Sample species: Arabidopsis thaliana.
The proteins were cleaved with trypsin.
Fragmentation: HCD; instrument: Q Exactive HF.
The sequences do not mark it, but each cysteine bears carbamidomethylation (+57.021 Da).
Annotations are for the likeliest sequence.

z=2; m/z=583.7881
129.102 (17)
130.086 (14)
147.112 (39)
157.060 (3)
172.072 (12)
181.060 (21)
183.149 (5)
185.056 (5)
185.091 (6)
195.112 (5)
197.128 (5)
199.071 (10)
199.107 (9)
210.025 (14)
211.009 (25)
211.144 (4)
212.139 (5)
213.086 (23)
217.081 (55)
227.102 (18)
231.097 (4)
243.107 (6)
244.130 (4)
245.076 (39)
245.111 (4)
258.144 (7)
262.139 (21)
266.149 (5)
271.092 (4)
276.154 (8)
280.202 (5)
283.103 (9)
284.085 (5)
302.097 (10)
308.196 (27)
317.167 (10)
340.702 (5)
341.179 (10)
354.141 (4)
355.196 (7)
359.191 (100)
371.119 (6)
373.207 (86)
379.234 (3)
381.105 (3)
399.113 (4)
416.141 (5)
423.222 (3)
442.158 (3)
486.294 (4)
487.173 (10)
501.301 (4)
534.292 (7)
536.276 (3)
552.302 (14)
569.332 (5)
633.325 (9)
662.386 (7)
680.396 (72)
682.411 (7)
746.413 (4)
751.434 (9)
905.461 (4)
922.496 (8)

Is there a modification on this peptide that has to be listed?
No reportable modification.

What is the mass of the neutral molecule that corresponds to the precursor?
From (m/z − 1.00728) × 2 we get 1165.562 Da.

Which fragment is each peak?
147.112 [y1]; 276.154 [y2]; 373.207 [y3]; 486.294 [y4]; 680.396 [y6]; 340.702 [y6++]; 751.434 [y7]; 922.496 [y9]; 245.076 [b2]; 302.097 [b3]; 416.141 [b4]; 487.173 [b5]; 129.102 [y1-H2O]; 130.086 [y1-NH3]; 258.144 [y2-H2O]; 355.196 [y3-H2O]; 662.386 [y6-H2O]; 284.085 [b3-H2O]; 399.113 [b4-NH3]; 217.081 [a2]; 172.072 [internal-GN]; 183.149 [internal-PL-CO]; 195.112 [internal-PP]; 199.107 [internal-PE-CO]; 211.144 [internal-PL]; 227.102 [internal-PE]; 243.107 [internal-GNA]; 266.149 [internal-APP]; 308.196 [internal-PPL]; 379.234 [internal-APPL]; 534.292 [internal-PPLPE]

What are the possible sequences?
DEGNAPPLPEK
Assignment confidence: 99%
Next best: nothing close

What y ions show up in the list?
y1, y2, y3, y4, y6, y7 and y9.